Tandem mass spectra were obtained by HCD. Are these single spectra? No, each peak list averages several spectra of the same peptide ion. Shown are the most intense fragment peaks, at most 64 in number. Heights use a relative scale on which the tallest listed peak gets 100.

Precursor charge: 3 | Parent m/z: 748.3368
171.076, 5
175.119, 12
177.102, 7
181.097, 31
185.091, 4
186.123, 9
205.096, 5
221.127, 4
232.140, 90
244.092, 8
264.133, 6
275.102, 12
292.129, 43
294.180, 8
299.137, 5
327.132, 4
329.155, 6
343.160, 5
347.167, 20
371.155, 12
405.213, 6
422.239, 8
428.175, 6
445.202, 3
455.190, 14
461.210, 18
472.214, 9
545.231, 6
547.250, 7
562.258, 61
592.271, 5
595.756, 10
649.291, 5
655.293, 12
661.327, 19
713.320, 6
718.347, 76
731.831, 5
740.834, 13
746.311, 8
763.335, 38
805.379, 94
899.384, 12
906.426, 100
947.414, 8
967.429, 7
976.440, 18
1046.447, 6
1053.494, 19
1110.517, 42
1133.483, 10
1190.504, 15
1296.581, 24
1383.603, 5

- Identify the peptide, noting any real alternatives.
  1) YQGKN(deam)GNPSGEGFTSGVTNN(deam)GR | near certain, 98%

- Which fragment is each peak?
  175.119 [y1] | 177.102 [internal GF-CO] | 185.091 [internal PS] | 186.123 [internal GK] | 205.096 [internal GF] | 232.140 [y2] | 244.092 [internal GEG] | 264.133 [a2] | 275.102 [b2-NH3] | 292.129 [b2] | 299.137 [internal NPS] | 329.155 [y3-H2O] | 347.167 [y3] | 371.155 [internal PSGE] | 428.175 [internal PSGEG] | 445.202 [y9-NH3++] | 461.210 [y4] | 545.231 [y5-NH3] | 547.250 [y11-NH3++] | 562.258 [y5] | 592.271 [b5] | 595.756 [b12++] | 649.291 [b6] | 661.327 [y6] | 718.347 [y7] | 731.831 [y15-H2O++] | 740.834 [y15++] | 746.311 [b7-NH3] | 763.335 [b7] | 805.379 [y8] | 906.426 [y9] | 947.414 [b9] | 967.429 [y20-H2O++] | 976.440 [y20++] | 1053.494 [y10] | 1110.517 [y11] | 1133.483 [b11] | 1190.504 [b12] | 1296.581 [y13] | 1383.603 [y14]